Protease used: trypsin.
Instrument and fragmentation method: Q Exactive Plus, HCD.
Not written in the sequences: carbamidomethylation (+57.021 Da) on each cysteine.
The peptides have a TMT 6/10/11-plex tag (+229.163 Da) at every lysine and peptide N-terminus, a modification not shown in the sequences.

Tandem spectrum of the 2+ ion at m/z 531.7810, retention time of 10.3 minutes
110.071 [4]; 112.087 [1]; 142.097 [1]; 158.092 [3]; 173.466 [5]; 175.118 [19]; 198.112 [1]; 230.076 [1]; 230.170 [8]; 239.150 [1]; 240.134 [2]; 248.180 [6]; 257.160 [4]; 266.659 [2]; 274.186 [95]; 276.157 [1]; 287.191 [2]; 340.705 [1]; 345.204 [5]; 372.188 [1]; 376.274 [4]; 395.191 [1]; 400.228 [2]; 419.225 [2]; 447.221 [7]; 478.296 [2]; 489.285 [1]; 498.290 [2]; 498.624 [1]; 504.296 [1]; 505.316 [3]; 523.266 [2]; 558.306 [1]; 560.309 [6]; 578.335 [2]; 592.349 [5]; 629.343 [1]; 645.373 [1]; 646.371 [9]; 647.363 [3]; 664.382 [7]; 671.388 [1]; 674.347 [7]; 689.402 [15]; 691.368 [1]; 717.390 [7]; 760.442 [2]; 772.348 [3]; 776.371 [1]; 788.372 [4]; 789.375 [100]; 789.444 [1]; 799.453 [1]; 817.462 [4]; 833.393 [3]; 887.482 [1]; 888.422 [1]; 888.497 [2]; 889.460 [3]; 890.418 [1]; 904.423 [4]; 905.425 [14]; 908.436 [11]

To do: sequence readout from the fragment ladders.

A precursor at m/z 531.7810 with charge 2+ means a neutral mass of 1061.547 Da.

y ions read from the C-terminal end; the starting point is water plus a proton (19.018):
y1 175.118: +156.100 = R
y2 274.186: +99.068 = V
y ion 776.371: +502.185 = an open gap
How far from the last y ion to MH+? 286.18 = G with the terminal +229.16

b-ion series, N-terminus onward, starting at 1.007 (a proton):
b1 287.191: +286.184 = G with the terminal +229.16
b2 447.221: +160.030 = C(+57.02)
b3 560.309: +113.088 = L/I
b4 674.347: +114.038 = N
b5 789.375: +115.028 = D
Subtract the last b ion from the whole peptide (MH+, less water): 255.17 = perhaps R + V (order unknown)

Peptide: GCINDVR | calculated mass: 1061.549 Da. The ladders do not distinguish L from I.

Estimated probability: 0.99
Explained peaks: {"789.375": "b5", "274.186": "y2", "175.118": "y1", "230.170": "cleaved tag", "447.221": "b2", "674.347": "b4", "560.309": "b3", "257.160": "y2-NH3", "158.092": "y1-NH3", "772.348": "b5-NH3", "523.266": "prec-NH3++", "287.191": "b1", "419.225": "a2", "112.087": "imm. R-NH3", "776.371": "y6", "372.188": "y3-NH3", "230.076": "int. ND"}